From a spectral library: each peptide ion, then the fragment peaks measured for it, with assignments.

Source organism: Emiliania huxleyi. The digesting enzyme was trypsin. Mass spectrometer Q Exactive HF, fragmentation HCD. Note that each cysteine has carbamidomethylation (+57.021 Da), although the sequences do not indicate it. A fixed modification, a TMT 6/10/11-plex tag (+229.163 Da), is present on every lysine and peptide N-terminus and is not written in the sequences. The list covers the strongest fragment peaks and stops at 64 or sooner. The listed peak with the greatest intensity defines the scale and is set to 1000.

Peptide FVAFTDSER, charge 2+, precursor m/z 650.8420
230.170 ... 1000 (cleaved tag)
175.119 ... 779 (y1)
391.194 ... 523 (y3)
377.239 ... 357 (b1)
547.344 ... 296 (b3)
476.307 ... 255 (b2)
158.093 ... 251 (y1-NH3)
120.081 ... 193 (immonium F)
345.225 ... 179
528.335 ... 179
349.244 ... 174 (a1)
415.250 ... 172
627.403 ... 143
217.082 ... 120 (int(TD))
116.071 ... 112
188.160 ... 111
910.488 ... 98 (b6)
112.087 ... 86 (immonium R-NH3)
186.153 ... 86
387.256 ... 84
694.413 ... 66 (b4)
619.372 ... 66
115.087 ... 66
1145.557 ... 63
173.150 ... 63
924.442 ... 62 (y8)
376.276 ... 60
248.181 ... 60
448.312 ... 60 (a2)
355.724 ... 59
728.452 ... 59
176.160 ... 53
189.087 ... 53 (int(TD-CO))
143.118 ... 52
229.167 ... 49
198.076 ... 48
519.350 ... 48 (a3)
287.192 ... 47
666.418 ... 46 (a4)
500.340 ... 44
269.125 ... 44
110.072 ... 44
157.109 ... 41 (y1-H2O)
710.441 ... 40
344.214 ... 38
374.167 ... 36 (y3-NH3)
1143.648 ... 34
102.055 ... 34 (immonium E)
287.135 ... 33 (y2-NH3)
825.375 ... 33 (y7)
463.212 ... 31
506.220 ... 31 (y4)
1144.547 ... 28
154.061 ... 23
303.545 ... 20
171.077 ... 20
191.118 ... 20
1071.616 ... 20
310.188 ... 20
361.183 ... 20
136.076 ... 19
1013.583 ... 19
373.183 ... 19 (y3-H2O)
1143.547 ... 19
Conf.: high

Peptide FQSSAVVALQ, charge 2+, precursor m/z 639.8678
147.077 ... 1000 (y1)
750.399 ... 514 (b5)
849.467 ... 473 (b6)
260.161 ... 271 (y2)
322.174 ... 238
230.170 ... 202 (cleaved tag)
366.698 ... 189
679.362 ... 147 (b4)
661.351 ... 139 (b4-H2O)
505.298 ... 90 (b2)
732.388 ... 83 (b5-H2O)
377.239 ... 80 (b1)
331.180 ... 79
157.134 ... 71 (int(AL-CO))
948.536 ... 69 (b7)
243.134 ... 65 (y2-NH3)
722.404 ... 62 (a5)
506.282 ... 61
171.113 ... 52 (int(AV))
175.119 ... 50
592.330 ... 50 (b3)
359.213 ... 49
136.076 ... 49
143.118 ... 45 (int(AV-CO))
246.128 ... 42
376.276 ... 42
821.473 ... 41 (a6)
567.289 ... 37
651.367 ... 37 (a4)
171.149 ... 35 (int(VV-CO))
120.081 ... 34 (immonium F)
375.703 ... 32
101.071 ... 31 (immonium Q)
574.320 ... 30 (b3-H2O)
349.244 ... 29 (a1)
185.129 ... 28 (int(AL))
473.329 ... 26
1019.571 ... 25 (b8)
634.340 ... 25
523.309 ... 25
877.425 ... 24
253.153 ... 23
144.102 ... 23
244.093 ... 23
199.145 ... 22 (int(VV))
227.066 ... 21
158.092 ... 18
186.153 ... 14
188.160 ... 14
394.265 ... 14
313.661 ... 13
189.124 ... 13
749.398 ... 12
242.150 ... 12 (y2-H2O)
133.043 ... 11
173.150 ... 11
749.365 ... 11
239.175 ... 10
840.403 ... 10
248.181 ... 10
Conf.: high

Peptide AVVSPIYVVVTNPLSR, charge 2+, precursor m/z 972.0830
230.171 ... 1000 (cleaved tag)
301.208 ... 880 (b1)
400.276 ... 667 (b2)
273.213 ... 323 (a1)
499.345 ... 251 (b3)
372.281 ... 227 (a2)
586.377 ... 175 (b4)
175.119 ... 144 (y1)
136.076 ... 142 (immonium Y)
183.149 ... 121 (int(PI-CO))
211.144 ... 104 (int(PI))
1404.778 ... 94
188.160 ... 88
120.081 ... 86
376.276 ... 82
796.513 ... 79 (b6)
471.350 ... 77 (a3)
186.153 ... 64
248.181 ... 62
959.578 ... 61 (b7)
158.093 ... 56 (y1-NH3)
280.166 ... 54 (int(SPI-H2O))
247.197 ... 54
374.209 ... 50 (int(PIY))
1404.671 ... 49
110.072 ... 49
176.160 ... 31
1358.786 ... 31 (y12 13C)
455.262 ... 31 (y4-NH3)
399.292 ... 31
263.139 ... 31 (int(YV))
984.586 ... 30 (y9)
480.293 ... 30
1357.785 ... 30 (y12)
298.177 ... 29 (int(SPI))
159.092 ... 28
558.382 ... 27 (a4)
213.088 ... 26
169.097 ... 25 (int(VS-H2O))
303.557 ... 24
473.275 ... 24 (int(PIYV))
687.381 ... 23 (y6)
216.098 ... 23 (int(TN))
229.187 ... 22
141.103 ... 22
359.214 ... 22
155.082 ... 22
1439.790 ... 22
185.093 ... 21 (int(SP))
229.167 ... 21
399.274 ... 21
963.573 ... 20 (precursor-NH3(2+))
1445.816 ... 20
472.289 ... 20 (y4)
1058.641 ... 20 (b8)
686.412 ... 20
300.204 ... 19
543.334 ... 19
333.213 ... 18
187.108 ... 18 (int(VS))
173.150 ... 18
181.061 ... 18
270.145 ... 17
1544.891 ... 17
Conf.: high

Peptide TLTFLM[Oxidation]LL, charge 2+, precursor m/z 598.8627
692.419 ... 1000 (b4)
230.171 ... 765 (cleaved tag)
545.350 ... 545 (b3)
120.081 ... 478 (immonium F)
805.503 ... 392 (b5)
527.340 ... 342 (b3-H2O)
674.409 ... 339 (b4-H2O)
248.181 ... 323
233.132 ... 266 (int(LM[Oxidation]-CO))
444.303 ... 264 (b2)
180.102 ... 212
331.218 ... 208 (b1)
245.186 ... 208 (y2)
664.424 ... 183 (a4)
169.134 ... 163
501.324 ... 139
261.127 ... 116 (int(LM[Oxidation]))
376.276 ... 106
311.127 ... 97
211.108 ... 86
324.192 ... 81
888.540 ... 75 (b6-CH4SO)
337.707 ... 74
487.320 ... 68
183.113 ... 67
263.192 ... 65
186.154 ... 62
132.102 ... 61 (y1)
188.160 ... 60
243.160 ... 60
777.507 ... 59 (a5)
648.393 ... 53
416.308 ... 51 (a2)
532.367 ... 50
361.175 ... 49
323.711 ... 46
173.150 ... 46
952.538 ... 45 (b6)
414.292 ... 43
517.356 ... 42 (a3)
199.181 ... 42
620.398 ... 42
215.128 ... 41
287.192 ... 40
176.160 ... 40
691.416 ... 40
141.103 ... 39
133.086 ... 37
505.319 ... 36
328.224 ... 34 (y3-CH4SO)
197.129 ... 34
646.415 ... 33
303.224 ... 21 (a1)
264.174 ... 21
303.558 ... 21
115.051 ... 20
159.092 ... 20
181.970 ... 19
272.687 ... 19
426.292 ... 19 (b2-H2O)
183.149 ... 19
282.218 ... 19
184.074 ... 18
211.145 ... 18
Conf.: high

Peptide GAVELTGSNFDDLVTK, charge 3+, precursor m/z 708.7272
477.323 ... 1000 (y2)
376.276 ... 567 (y1)
586.340 ... 539 (b4)
230.170 ... 438 (cleaved tag)
576.392 ... 349 (y3)
120.081 ... 288 (immonium F)
457.297 ... 244 (b3)
699.424 ... 175 (b5)
358.229 ... 156 (b2)
136.076 ... 99
447.313 ... 98
391.734 ... 85
155.082 ... 72
429.302 ... 71 (a3)
800.471 ... 71 (b6)
558.345 ... 69 (a4)
420.245 ... 68
378.129 ... 66 (int(FDD))
201.123 ... 64 (int(VT))
330.234 ... 60 (a2)
197.129 ... 59
287.191 ... 58 (b1)
234.124 ... 56 (int(NF-CO))
288.203 ... 46
400.740 ... 46
644.382 ... 45
782.460 ... 44 (b6-H2O)
262.119 ... 43 (int(NF))
263.103 ... 43 (int(FD))
476.321 ... 43
857.495 ... 41 (b7)
175.119 ... 40
433.297 ... 40
689.475 ... 40 (y4)
217.097 ... 39
248.181 ... 37
515.339 ... 36
804.413 ... 35
228.098 ... 34
406.247 ... 33
188.160 ... 33
173.150 ... 32
671.428 ... 30 (a5)
756.445 ... 30
926.512 ... 29 (b8-H2O)
110.072 ... 29
268.166 ... 28
444.302 ... 28
176.160 ... 27
713.402 ... 27
186.153 ... 27
202.082 ... 27 (int(SN))
225.124 ... 26
245.092 ... 26
159.077 ... 26 (int(TG))
660.391 ... 25
416.271 ... 25
454.756 ... 24
185.165 ... 24
598.341 ... 24
585.338 ... 24
518.350 ... 23
235.108 ... 23 (int(FD-CO))
227.103 ... 22
Conf.: high

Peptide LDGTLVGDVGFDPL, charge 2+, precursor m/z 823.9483
229.155 ... 1000 (y2)
120.081 ... 160 (immonium F)
185.092 ... 125 (int(DP-CO))
230.171 ... 123 (cleaved tag)
213.087 ... 66 (int(DP))
458.282 ... 63 (b2)
729.435 ... 61 (b5)
616.351 ... 61 (b4)
183.150 ... 56
177.103 ... 50 (int(GF-CO))
344.182 ... 45 (y3)
1000.553 ... 40 (b8)
343.255 ... 33 (b1)
309.145 ... 33
376.276 ... 31
272.124 ... 31 (int(VGD))
267.134 ... 26
598.340 ... 25 (b4-H2O)
588.356 ... 24 (a4)
167.082 ... 23
187.108 ... 23
326.172 ... 22 (y3-H2O)
205.098 ... 21 (int(GF))
315.260 ... 21 (a1)
196.061 ... 20
572.325 ... 20
155.082 ... 19
136.076 ... 18
711.424 ... 17 (b5-H2O)
132.102 ... 17 (y1)
701.440 ... 16 (a5)
157.097 ... 16 (int(VG))
515.303 ... 16 (b3)
226.119 ... 15
125.071 ... 15
263.103 ... 14 (int(FD))
320.124 ... 14 (int(GFD))
175.119 ... 14
828.503 ... 13 (b6)
159.092 ... 13
248.181 ... 13
211.144 ... 12 (y2-H2O)
169.098 ... 11
400.276 ... 11
173.150 ... 11
197.129 ... 10
188.160 ... 10
Conf.: high